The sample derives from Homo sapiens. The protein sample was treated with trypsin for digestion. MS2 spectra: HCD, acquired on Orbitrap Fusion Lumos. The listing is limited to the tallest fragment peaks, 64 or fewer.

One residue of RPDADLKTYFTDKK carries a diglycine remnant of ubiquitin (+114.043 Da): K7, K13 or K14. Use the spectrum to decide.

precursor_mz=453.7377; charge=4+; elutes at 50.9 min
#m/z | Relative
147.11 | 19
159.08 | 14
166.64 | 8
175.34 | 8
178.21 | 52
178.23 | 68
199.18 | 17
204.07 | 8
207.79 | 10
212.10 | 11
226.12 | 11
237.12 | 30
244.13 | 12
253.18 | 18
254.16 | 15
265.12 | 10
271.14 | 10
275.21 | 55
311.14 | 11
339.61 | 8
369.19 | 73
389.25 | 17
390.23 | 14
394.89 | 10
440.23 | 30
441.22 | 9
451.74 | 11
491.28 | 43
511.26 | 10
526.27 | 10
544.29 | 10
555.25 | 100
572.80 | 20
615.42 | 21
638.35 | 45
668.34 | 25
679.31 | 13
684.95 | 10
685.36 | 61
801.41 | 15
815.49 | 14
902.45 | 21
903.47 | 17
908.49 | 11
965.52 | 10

K7 is the modified position, so the peptide reads RPDADLK(gg)TYFTDKK. The modification must be on K7, not on K13, to fit y(2) at 275.21, y(4) at 491.28 and y(5) at 638.35. A modification at K7 accounts for y(2) at 275.21, y(4) at 491.28 and y(5) at 638.35, whereas one at K14 does not.

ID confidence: confident, 99%
Annotation: 147.11 (y(1)); 275.21 (y(2)); 390.23 (y(3)); 491.28 (y(4)); 638.35 (y(5)); 801.41 (y(6)); 902.45 (y(7)); 451.74 (y(7)^2); 572.80 (y(8)^2); 254.16 (b(2)); 369.19 (b(3)); 440.23 (b(4)); 555.25 (b(5)); 668.34 (b(6)); 441.22 (b(10)^3); 212.10 (b(4)-NH3^2); 237.12 (int(TY-CO)); 244.13 (int(DK)); 265.12 (int(TY)); 311.14 (int(YF))